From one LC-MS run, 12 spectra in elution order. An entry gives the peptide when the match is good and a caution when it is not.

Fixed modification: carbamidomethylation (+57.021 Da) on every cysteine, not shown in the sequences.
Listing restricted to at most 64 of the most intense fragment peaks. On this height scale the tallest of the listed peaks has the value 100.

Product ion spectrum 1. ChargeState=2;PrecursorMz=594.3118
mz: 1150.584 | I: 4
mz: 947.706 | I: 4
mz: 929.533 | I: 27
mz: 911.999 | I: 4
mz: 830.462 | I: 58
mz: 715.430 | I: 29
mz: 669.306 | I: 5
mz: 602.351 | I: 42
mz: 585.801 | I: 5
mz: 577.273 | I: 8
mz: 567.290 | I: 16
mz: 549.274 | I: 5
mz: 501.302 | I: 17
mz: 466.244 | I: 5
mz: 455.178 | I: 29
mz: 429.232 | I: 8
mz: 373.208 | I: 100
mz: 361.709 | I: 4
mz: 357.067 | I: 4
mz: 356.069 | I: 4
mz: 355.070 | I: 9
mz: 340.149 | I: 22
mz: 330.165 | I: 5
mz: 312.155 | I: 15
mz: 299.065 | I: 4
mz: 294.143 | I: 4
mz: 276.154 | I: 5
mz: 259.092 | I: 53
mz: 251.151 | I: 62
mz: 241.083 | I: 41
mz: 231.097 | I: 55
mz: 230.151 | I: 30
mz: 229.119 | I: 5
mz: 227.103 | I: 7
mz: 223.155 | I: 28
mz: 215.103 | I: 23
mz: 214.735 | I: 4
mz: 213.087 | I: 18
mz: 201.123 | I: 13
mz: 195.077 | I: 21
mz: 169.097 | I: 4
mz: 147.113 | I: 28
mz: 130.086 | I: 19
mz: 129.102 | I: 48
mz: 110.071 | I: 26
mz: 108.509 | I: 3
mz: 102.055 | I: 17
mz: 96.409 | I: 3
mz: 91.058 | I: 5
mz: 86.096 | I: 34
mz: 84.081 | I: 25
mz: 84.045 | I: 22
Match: EEVDITKPEK (near certain, 99%)
Modified residues: none | Monoisotopic mass: 1186.6081 Da | Source protein: Fumarate reductase iron-sulfur subunit (frdB, Q9ZMP1) | Taxon: Helicobacter pylori | Residues the ladder does not order: none
Peaks accounted for: 147.113 (y1 +K), 276.154 (y2 +E), 373.208 (y3 +P), 501.302 (y4 +K), 602.351 (y5 +T), 715.430 (y6 +I), 830.462 (y7 +D), 929.533 (y8 +V), 259.092 (b2 +EE), 129.102 (y1-H2O), 130.086 (y1-NH3), 241.083 (b2-H2O), 340.149 (b3-H2O), 455.178 (b4-H2O), 669.306 (b6-H2O), 102.055 (a1), 231.097 (a2), 330.165 (a3), 585.801 (prec-NH3 2+), 201.123 (internal EV-CO), 215.103 (internal VD), 227.103 (internal PE), 229.119 (internal EV), 230.151 (internal TK), 429.232 (internal VDIT), 84.045 (imm(E-H2O)), 84.081 (imm(K-NH3)), 86.096 (imm(L/I))

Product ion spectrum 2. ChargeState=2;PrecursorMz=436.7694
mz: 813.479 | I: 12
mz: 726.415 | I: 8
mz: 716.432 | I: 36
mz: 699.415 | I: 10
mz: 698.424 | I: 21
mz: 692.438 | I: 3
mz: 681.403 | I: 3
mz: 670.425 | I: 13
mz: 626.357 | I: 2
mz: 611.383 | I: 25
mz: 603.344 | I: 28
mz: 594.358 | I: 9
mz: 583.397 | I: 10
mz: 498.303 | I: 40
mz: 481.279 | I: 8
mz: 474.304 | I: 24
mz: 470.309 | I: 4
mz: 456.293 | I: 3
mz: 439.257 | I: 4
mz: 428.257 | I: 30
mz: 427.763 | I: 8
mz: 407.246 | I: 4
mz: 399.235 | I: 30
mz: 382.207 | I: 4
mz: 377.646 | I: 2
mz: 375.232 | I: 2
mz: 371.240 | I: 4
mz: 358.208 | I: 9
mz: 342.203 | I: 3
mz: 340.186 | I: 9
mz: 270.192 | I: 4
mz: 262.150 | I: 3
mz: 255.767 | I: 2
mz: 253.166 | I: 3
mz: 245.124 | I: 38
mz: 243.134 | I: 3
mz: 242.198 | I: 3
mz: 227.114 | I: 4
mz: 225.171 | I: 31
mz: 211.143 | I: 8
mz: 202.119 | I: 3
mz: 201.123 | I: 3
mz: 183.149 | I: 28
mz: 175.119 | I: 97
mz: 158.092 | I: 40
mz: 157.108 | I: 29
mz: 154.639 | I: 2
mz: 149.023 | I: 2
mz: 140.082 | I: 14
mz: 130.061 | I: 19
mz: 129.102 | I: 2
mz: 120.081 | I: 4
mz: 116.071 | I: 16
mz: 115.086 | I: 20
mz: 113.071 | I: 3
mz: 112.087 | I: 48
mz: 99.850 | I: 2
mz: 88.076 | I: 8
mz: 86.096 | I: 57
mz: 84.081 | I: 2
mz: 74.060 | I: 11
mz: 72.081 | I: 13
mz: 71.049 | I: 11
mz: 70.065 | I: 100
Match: RIEVLSR (near certain, 99%)
Modified residues: none | Monoisotopic mass: 871.5240 Da | Source protein: Peptide methionine sulfoxide reductase MsrA/MsrB (msrAB, O25011) | Taxon: Helicobacter pylori | Residues the ladder does not order: none
Peaks accounted for: 175.119 (y1 +R), 262.150 (y2 +S), 375.232 (y3 +L), 474.304 (y4 +V), 603.344 (y5 +E), 716.432 (y6 +I), 270.192 (b2 +RI), 399.235 (b3 +E), 498.303 (b4 +V), 611.383 (b5 +L), 698.424 (b6 +S), 157.108 (y1-H2O), 158.092 (y1-NH3), 245.124 (y2-NH3), 358.208 (y3-NH3), 456.293 (y4-H2O), 699.415 (y6-NH3), 253.166 (b2-NH3), 382.207 (b3-NH3), 481.279 (b4-NH3), 594.358 (b5-NH3), 681.403 (b6-NH3), 242.198 (a2), 371.240 (a3), 470.309 (a4), 670.425 (a6), 427.763 (prec-H2O 2+), 428.257 (prec-NH3 2+), 201.123 (internal LS), 243.134 (internal IE), 342.203 (internal IEV), 72.081 (imm(V)), 86.096 (imm(L/I)), 112.087 (imm(R-NH3))

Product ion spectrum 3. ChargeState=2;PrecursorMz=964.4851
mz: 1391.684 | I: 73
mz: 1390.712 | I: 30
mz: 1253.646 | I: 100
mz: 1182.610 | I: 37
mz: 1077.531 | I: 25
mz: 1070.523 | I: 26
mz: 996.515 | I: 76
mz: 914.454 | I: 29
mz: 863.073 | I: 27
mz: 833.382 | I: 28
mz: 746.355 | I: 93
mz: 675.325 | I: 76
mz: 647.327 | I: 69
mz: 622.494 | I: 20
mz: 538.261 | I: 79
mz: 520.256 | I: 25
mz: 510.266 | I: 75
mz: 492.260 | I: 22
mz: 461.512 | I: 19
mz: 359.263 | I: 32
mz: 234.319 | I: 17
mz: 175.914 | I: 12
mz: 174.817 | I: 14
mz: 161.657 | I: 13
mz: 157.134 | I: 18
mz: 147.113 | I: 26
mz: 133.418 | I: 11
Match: ALESHHASVHAEANDLVK (very likely, 90%)
Modified residues: none | Monoisotopic mass: 1926.9548 Da | Residues the ladder does not order: A1-H5, H10-D15, L16-V17
Peaks accounted for: 147.113 (y1 +K), 359.263 (y3 +LV), 996.515 (y9), 1182.610 (y11 +SV), 1253.646 (y12 +A), 1390.712 (y13 +H), 538.261 (b5), 675.325 (b6 +H), 746.355 (b7 +A), 833.382 (b8 +S), 520.256 (b5-H2O), 914.454 (b9-H2O), 157.134 (a2), 510.266 (a5), 647.327 (a6)

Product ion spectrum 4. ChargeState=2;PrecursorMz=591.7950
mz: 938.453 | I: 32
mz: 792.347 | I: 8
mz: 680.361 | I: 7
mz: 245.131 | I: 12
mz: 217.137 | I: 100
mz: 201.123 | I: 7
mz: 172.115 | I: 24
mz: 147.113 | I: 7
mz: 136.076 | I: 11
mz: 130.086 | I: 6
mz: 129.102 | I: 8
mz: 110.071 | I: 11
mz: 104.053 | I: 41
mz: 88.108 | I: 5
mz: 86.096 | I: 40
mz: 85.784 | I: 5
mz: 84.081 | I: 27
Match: MIEEYRVDK (very likely, 90%)
Modified residues: none | Monoisotopic mass: 1181.5751 Da | Source protein: Acetyl-coenzyme A synthetase (acsA, O25686) | Taxon: Helicobacter pylori | Residues the ladder does not order: M1-I2, Y5-D8
Peaks accounted for: 147.113 (y1 +K), 680.361 (y5), 938.453 (y7 +EE), 245.131 (b2 +MI), 129.102 (y1-H2O), 130.086 (y1-NH3), 217.137 (a2), 84.081 (imm(K-NH3)), 86.096 (imm(L/I)), 104.053 (imm(M)), 136.076 (imm(Y))

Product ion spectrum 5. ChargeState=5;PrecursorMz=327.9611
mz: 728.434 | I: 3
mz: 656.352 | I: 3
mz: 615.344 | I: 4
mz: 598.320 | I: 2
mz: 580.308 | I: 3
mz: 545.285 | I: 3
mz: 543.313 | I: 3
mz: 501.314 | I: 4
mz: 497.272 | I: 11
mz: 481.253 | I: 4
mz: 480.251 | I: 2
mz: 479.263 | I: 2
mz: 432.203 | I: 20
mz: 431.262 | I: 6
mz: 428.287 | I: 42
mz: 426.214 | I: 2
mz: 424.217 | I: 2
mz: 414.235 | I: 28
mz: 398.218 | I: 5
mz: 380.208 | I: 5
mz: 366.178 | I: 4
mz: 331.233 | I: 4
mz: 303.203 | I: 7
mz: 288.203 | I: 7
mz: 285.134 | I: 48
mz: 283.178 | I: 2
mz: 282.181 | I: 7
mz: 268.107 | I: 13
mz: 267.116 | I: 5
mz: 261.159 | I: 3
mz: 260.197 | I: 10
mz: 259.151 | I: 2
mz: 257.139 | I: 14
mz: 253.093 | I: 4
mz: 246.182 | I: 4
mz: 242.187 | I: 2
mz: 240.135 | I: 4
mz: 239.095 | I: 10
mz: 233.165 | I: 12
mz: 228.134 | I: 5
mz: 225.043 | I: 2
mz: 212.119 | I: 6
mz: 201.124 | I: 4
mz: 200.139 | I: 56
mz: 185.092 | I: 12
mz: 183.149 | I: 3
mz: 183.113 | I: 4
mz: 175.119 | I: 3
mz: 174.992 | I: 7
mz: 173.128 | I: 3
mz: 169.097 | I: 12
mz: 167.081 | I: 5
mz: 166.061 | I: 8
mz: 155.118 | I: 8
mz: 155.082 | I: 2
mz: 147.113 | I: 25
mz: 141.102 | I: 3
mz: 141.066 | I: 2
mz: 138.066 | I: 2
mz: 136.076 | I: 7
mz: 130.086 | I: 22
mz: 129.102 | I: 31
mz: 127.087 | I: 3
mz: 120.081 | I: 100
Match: IDHLYEDLHSEHK (very likely, 85%); else another sequence or form (long shot, 15%)
Modified residues: none | Monoisotopic mass: 1634.7689 Da | Residues the ladder does not order: I1-H3, Y5-H12
Peaks accounted for: 147.113 (y1 +K), 366.178 (b3 +IDH), 479.263 (b4 +L), 240.135 (b4 2+), 129.102 (y1-H2O), 130.086 (y1-NH3), 201.124 (a2), 136.076 (imm(Y))

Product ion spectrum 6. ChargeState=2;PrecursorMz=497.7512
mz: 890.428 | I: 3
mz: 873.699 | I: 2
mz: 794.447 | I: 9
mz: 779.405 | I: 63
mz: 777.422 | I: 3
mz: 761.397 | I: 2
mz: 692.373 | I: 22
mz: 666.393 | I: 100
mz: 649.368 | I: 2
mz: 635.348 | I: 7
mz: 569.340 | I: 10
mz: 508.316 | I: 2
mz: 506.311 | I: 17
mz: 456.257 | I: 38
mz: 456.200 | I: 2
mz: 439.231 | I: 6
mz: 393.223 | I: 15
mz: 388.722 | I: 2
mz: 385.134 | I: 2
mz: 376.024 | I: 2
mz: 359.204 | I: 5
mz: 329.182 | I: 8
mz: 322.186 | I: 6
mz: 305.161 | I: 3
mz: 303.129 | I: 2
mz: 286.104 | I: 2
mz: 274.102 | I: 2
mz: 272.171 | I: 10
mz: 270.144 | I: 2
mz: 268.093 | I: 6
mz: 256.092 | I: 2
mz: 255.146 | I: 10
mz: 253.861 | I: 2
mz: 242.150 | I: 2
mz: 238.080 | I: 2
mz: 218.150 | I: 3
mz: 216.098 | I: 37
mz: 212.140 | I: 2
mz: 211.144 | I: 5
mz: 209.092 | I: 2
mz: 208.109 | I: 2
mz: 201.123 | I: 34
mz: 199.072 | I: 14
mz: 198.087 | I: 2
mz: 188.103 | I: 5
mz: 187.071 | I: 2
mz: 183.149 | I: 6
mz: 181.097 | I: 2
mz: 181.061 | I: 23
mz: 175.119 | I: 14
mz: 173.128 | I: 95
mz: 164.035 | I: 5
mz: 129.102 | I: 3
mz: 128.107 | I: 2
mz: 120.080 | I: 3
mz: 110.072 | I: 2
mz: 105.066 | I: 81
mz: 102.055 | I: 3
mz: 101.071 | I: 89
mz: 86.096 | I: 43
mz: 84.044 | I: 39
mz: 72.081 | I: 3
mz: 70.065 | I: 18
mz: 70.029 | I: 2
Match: SQSGELAFR (near certain, 99%)
Modified residues: none | Monoisotopic mass: 993.4880 Da | Residues the ladder does not order: S1-Q2
Peaks accounted for: 175.119 (y1 +R), 322.186 (y2 +F), 393.223 (y3 +A), 506.311 (y4 +L), 635.348 (y5 +E), 692.373 (y6 +G), 779.405 (y7 +S), 216.098 (b2 +SQ), 303.129 (b3 +S), 305.161 (y2-NH3), 761.397 (y7-H2O), 890.428 (y8-NH3), 198.087 (b2-H2O), 199.072 (b2-NH3), 286.104 (b3-NH3), 188.103 (a2), 256.092 (internal SGE-H2O), 274.102 (internal SGE), 84.044 (imm(E-H2O)), 86.096 (imm(L/I)), 101.071 (imm(Q)), 102.055 (imm(E)), 120.080 (imm(F))

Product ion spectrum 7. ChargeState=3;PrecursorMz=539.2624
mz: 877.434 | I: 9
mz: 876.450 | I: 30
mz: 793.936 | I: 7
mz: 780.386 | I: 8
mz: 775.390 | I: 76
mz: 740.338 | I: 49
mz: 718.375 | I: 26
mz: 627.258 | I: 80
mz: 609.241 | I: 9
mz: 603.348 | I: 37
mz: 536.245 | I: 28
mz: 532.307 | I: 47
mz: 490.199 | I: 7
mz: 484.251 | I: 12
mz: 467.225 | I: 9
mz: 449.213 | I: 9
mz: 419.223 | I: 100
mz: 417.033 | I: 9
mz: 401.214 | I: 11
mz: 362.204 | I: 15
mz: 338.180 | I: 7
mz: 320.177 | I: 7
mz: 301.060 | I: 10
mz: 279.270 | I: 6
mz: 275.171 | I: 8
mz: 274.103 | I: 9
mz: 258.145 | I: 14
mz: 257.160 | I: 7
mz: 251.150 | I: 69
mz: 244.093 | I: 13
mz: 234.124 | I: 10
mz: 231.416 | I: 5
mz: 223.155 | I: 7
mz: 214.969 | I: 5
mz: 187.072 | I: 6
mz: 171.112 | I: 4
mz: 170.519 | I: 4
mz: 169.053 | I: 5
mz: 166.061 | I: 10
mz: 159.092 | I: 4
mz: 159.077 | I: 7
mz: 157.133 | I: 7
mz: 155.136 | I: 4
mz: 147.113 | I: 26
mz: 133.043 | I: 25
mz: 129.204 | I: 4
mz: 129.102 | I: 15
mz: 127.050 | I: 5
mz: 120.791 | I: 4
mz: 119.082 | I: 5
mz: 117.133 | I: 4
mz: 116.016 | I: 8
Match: LHSECLTGDALGSQK (near certain, 99%)
Modified residues: only the fixed ones | Monoisotopic mass: 1614.7672 Da | Source protein: GTP cyclohydrolase-2 (ribA, O08315) | Taxon: Helicobacter pylori | Residues the ladder does not order: L1-H2
Peaks accounted for: 147.113 (y1 +K), 275.171 (y2 +Q), 362.204 (y3 +S), 419.223 (y4 +G), 532.307 (y5 +L), 603.348 (y6 +A), 718.375 (y7 +D), 775.390 (y8 +G), 876.450 (y9 +T), 251.150 (b2 +LH), 338.180 (b3 +S), 467.225 (b4 +E), 627.258 (b5 +C), 740.338 (b6 +L), 129.102 (y1-H2O), 257.160 (y2-H2O), 258.145 (y2-NH3), 401.214 (y4-H2O), 320.177 (b3-H2O), 449.213 (b4-H2O), 609.241 (b5-H2O), 223.155 (a2), 159.077 (internal TG), 171.112 (internal LG), 187.072 (internal DA), 244.093 (internal GDA), 274.103 (internal TGD), 490.199 (internal SECL), 133.043 (imm(C(cam)))

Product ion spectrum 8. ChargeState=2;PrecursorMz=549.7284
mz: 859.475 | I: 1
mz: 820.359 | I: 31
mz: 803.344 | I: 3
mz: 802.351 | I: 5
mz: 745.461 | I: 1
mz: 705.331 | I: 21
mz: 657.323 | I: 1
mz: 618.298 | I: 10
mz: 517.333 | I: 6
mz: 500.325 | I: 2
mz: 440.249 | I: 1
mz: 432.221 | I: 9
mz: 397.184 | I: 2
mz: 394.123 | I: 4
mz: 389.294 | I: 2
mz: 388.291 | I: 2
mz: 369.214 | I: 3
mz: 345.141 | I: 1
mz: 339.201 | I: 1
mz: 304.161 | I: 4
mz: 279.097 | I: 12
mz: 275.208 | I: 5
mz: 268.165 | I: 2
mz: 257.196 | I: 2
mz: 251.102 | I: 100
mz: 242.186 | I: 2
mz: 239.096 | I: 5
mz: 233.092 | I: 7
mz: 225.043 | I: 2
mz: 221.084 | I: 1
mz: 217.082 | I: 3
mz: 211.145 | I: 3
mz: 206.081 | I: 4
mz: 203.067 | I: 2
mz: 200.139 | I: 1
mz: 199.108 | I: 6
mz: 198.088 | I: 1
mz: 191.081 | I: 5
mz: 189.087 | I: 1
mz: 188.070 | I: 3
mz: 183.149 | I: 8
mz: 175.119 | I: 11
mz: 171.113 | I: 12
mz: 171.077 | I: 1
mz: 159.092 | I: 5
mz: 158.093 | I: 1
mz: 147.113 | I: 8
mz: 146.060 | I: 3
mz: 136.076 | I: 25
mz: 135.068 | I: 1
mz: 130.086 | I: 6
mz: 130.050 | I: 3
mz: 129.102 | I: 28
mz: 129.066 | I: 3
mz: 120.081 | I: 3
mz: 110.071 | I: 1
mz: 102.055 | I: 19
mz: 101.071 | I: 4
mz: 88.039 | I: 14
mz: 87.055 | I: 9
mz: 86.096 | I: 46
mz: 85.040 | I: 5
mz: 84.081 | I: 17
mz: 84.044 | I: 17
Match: DYDSWQER (near certain, 99%)
Modified residues: none | Monoisotopic mass: 1097.4414 Da | Residues the ladder does not order: D1-Y2
Peaks accounted for: 175.119 (y1 +R), 304.161 (y2 +E), 432.221 (y3 +Q), 618.298 (y4 +W), 705.331 (y5 +S), 820.359 (y6 +D), 279.097 (b2 +DY), 394.123 (b3 +D), 158.093 (y1-NH3), 802.351 (y6-H2O), 88.039 (a1), 251.102 (a2), 203.067 (internal DS), 84.044 (imm(E-H2O)), 101.071 (imm(Q)), 102.055 (imm(E)), 136.076 (imm(Y)), 159.092 (imm(W))

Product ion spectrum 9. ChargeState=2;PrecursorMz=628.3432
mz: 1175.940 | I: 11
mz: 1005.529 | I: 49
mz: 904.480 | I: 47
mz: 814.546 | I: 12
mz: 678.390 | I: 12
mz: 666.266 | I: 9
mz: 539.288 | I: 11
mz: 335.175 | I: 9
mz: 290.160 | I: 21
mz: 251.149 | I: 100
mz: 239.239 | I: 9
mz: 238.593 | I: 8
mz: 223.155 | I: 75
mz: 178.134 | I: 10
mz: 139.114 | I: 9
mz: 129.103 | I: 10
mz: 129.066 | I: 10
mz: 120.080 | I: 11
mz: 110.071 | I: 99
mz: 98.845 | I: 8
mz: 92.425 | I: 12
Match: HLTPEYVIQR (toss-up, 45%); else HITPEYVIQR (toss-up, 45%)
Peaks accounted for (first sequence): 678.390 (y5), 904.480 (y7 +PE), 1005.529 (y8 +T), 251.149 (b2 +HL), 223.155 (a2), 110.071 (imm(H))

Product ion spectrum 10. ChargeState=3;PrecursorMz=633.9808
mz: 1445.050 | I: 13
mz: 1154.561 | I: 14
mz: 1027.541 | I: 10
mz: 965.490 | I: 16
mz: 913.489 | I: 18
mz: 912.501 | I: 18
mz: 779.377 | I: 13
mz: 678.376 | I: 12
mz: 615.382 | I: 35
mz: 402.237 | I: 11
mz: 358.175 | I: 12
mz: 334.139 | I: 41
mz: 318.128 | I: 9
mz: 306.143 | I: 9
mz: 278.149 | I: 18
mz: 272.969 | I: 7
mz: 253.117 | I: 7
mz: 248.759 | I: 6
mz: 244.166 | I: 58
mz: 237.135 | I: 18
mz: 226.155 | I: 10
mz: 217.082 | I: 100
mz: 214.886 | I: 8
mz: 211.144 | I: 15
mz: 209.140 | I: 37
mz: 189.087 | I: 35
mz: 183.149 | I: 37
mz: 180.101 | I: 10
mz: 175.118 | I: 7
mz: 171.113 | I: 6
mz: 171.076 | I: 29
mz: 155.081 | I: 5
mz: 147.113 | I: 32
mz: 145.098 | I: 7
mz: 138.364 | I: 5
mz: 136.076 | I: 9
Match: TDTPIM(+15.99)AQNPHYISAPK (very likely, 90%)
Modified residues: oxidation on M6 | Monoisotopic mass: 1898.9196 Da | Source protein: NADH-quinone oxidoreductase subunit D (nuoD, O25853) | Taxon: Helicobacter pylori | Residues the ladder does not order: T1-D2, P4-N9, P10-H11, Y12-I13, S14-A15
Peaks accounted for: 147.113 (y1 +K), 244.166 (y2 +P), 402.237 (y4 +SA), 678.376 (y6 +YI), 912.501 (y8 +PH), 217.082 (b2 +TD), 318.128 (b3 +T), 226.155 (y2-H2O), 189.087 (a2), 183.149 (internal PI-CO), 211.144 (internal PI), 136.076 (imm(Y))

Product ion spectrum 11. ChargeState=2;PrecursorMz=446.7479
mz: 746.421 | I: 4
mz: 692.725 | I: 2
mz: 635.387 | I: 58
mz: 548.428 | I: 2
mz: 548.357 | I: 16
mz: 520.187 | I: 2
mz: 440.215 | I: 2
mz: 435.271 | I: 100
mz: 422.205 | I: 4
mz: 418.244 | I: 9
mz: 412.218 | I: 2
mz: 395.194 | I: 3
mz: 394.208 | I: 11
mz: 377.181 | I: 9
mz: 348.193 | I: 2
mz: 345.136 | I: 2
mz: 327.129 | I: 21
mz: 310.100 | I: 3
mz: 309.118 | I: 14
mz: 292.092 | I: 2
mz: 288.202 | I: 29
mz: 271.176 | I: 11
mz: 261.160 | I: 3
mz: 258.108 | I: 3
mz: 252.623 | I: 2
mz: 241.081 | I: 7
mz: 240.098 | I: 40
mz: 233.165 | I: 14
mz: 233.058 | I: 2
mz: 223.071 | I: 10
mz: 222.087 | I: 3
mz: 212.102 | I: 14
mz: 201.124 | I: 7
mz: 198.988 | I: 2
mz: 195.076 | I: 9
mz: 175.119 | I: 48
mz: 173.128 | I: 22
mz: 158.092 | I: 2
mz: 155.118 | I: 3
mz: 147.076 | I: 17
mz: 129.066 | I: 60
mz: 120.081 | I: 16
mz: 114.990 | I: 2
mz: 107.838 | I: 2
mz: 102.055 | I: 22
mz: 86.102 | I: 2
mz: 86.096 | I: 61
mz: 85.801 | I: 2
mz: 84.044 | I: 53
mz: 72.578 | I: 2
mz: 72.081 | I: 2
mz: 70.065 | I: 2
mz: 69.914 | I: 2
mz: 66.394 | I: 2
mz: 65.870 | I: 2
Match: EQSIFIR (near certain, 99%)
Modified residues: none | Monoisotopic mass: 891.4814 Da | Source protein: Bifunctional DNA-directed RNA polymerase subunit beta-beta' (rpoBC, O25806) | Taxon: Helicobacter pylori | Residues the ladder does not order: E1-Q2
Peaks accounted for: 175.119 (y1 +R), 288.202 (y2 +I), 435.271 (y3 +F), 548.357 (y4 +I), 635.387 (y5 +S), 258.108 (b2 +EQ), 345.136 (b3 +S), 158.092 (y1-NH3), 271.176 (y2-NH3), 418.244 (y3-NH3), 746.421 (y6-NH3), 240.098 (b2-H2O), 241.081 (b2-NH3), 327.129 (b3-H2O), 440.215 (b4-H2O), 102.055 (a1), 173.128 (internal SI-CO), 201.124 (internal SI), 233.165 (internal IF-CO), 261.160 (internal IF), 348.193 (internal SIF), 84.044 (imm(E-H2O)), 86.096 (imm(L/I)), 120.081 (imm(F))

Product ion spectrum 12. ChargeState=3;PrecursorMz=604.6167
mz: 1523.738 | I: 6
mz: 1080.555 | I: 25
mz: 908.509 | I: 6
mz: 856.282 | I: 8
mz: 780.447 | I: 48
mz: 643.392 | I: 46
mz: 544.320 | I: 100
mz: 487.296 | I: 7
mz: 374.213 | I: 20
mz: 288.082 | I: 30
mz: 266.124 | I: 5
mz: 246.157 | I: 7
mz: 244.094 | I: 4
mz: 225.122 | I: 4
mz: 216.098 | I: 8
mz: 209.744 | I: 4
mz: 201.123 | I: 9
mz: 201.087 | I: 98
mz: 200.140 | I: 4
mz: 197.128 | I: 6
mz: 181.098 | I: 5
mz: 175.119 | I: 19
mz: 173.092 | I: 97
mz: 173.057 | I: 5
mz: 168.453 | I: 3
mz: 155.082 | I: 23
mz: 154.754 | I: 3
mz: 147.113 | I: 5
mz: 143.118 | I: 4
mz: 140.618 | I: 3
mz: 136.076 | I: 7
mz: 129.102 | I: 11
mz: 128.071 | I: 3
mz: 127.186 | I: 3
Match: AEIDGDMGDQHVGLQAR (near certain, 99%)
Modified residues: none | Monoisotopic mass: 1810.8268 Da | Source protein: Protein RecA (recA, P42445) | Taxon: Helicobacter pylori | Residues the ladder does not order: A1-E2, I3-M7, G8-D9
Peaks accounted for: 175.119 (y1 +R), 246.157 (y2 +A), 374.213 (y3 +Q), 487.296 (y4 +L), 544.320 (y5 +G), 643.392 (y6 +V), 780.447 (y7 +H), 908.509 (y8 +Q), 1080.555 (y10 +GD), 201.087 (b2 +AE), 173.092 (a2), 173.057 (internal DG), 216.098 (internal DQ-CO), 244.094 (internal DQ), 266.124 (internal QH), 288.082 (internal DGD)

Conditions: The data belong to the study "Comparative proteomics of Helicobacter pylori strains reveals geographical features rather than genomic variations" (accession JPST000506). Experimental condition: organism: Helicobacter pylori. Proteins were digested with trypsin.